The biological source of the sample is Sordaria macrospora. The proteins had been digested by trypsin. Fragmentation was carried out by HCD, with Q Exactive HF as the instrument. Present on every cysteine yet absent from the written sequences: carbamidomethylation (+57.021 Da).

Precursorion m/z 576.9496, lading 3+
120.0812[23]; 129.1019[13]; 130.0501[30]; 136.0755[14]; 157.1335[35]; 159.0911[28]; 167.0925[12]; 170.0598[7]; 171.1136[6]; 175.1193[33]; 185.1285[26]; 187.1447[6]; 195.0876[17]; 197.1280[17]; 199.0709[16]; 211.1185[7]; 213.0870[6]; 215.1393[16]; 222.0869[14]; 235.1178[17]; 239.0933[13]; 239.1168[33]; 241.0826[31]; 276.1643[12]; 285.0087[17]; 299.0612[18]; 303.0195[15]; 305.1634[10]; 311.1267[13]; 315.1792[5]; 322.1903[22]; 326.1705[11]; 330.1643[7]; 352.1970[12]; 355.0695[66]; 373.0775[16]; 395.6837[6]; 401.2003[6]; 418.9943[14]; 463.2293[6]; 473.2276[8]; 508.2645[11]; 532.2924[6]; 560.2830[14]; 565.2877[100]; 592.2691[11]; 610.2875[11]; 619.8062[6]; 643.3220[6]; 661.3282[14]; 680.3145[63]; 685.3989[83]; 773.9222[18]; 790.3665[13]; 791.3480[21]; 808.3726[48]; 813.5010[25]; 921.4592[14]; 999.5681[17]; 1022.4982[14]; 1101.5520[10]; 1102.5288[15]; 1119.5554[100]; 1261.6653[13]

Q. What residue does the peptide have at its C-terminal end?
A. Arginine (R).

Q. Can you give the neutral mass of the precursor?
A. First m/z − 1.00728, then × 3: 1727.827 Da.

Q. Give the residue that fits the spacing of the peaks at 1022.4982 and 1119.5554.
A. Measured gap 97.0572 versus residue mass 97.0528: a match to proline (P).

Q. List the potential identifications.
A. (ac)-SEITHPTIQDGWFR
Match confidence: very strong
Alternative assignments: none

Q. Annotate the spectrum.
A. 120.0812 (imm F) | 130.0501 (b1+) | 159.0911 (imm W) | 175.1193 (y1+) | 187.1447 (internal IT-CO) | 197.1280 (internal IT-H2O) | 215.1393 (internal IT) | 235.1178 (internal HP) | 241.0826 (b2-H2O+) | 305.1634 (y2-NH3+) | 322.1903 (y2+) | 352.1970 (internal ITH) | 395.6837 (b7-H2O++) | 473.2276 (b4+) | 508.2645 (y3+) | 560.2830 (y9++) | 565.2877 (y4+) | 592.2691 (b5-H2O+) | 610.2875 (b5+) | 619.8062 (y10-H2O++) | 680.3145 (y5+) | 790.3665 (b7-H2O+) | 791.3480 (y6-NH3+) | 808.3726 (b7+) | 921.4592 (b8+) | 1022.4982 (y8+) | 1101.5520 (y9-H2O+) | 1102.5288 (y9-NH3+) | 1119.5554 (y9+)

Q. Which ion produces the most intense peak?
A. The peak at m/z 565.2877 belongs to y4+, i.e. the last 4 residues (GWFR), charge 1+.

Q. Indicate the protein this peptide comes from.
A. PABS domain-containing protein (SMACR_06606, A0A8S8ZQ55), residues 2 to 15.

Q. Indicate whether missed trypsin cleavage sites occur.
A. No, none.